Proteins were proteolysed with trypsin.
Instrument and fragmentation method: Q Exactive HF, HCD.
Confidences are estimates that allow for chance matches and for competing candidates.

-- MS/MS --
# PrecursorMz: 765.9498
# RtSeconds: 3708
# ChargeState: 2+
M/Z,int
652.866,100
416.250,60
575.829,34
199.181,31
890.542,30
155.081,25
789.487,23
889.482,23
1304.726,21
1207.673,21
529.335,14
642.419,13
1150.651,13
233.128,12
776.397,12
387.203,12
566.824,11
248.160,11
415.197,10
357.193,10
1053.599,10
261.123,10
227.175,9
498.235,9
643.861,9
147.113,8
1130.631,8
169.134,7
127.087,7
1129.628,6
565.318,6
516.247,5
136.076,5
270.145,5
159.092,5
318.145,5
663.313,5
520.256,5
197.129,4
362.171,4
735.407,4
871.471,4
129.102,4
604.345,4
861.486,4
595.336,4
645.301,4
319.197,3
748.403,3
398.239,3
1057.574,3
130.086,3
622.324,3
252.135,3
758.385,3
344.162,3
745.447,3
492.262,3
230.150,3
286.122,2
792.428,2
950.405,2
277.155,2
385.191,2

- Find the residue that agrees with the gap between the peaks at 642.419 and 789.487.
  The interval measures 147.068 and matches phenylalanine (F), residue mass 147.068.

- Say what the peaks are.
    147.11 y1 +K
  248.16 y2 +T
  319.20 y3 +A
  416.25 y4 +P
  529.34 y5 +L
  642.42 y6 +L
  789.49 y7 +F
  890.54 y8 +T
  1053.60 y9 +Y
  1150.65 y10 +P
  575.83 y10^2
  1207.67 y11 +G
  604.35 y11^2
  1304.73 y12 +P
  652.87 y12^2
  227.18 b2 +LI
  889.48 b8
  129.10 y1-18
  130.09 y1-17
  230.15 y2-18
  398.24 y4-18
  566.82 y10-18^2
  595.34 y11-18^2
  643.86 y12-18^2
  871.47 b8-18
  199.18 a2
  861.49 a8
  127.09 internal PG-28
  155.08 internal PG
  233.13 internal PY-28
  252.14 internal PGP
  261.12 internal PY
  270.15 internal PAT
  318.15 internal GPY
  344.16 internal PYT-18
  362.17 internal PYT
  415.20 internal PGPY
  516.25 internal PGPYT
  622.32 internal PYTFL
  663.31 internal PGPYTF
  735.41 internal PYTFLL
  136.08 imm Y

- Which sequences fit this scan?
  {"LIPGPYTFLLPATK": "confident, 99%"}

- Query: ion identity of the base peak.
  Identity of m/z 652.866: y12^2 - the last 12 residues (PGPYTFLLPATK), charge 2+.

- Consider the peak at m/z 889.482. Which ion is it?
  The peak at m/z 889.482 comes from b8, that is, the first 8 residues (LIPGPYTF), charge 1+.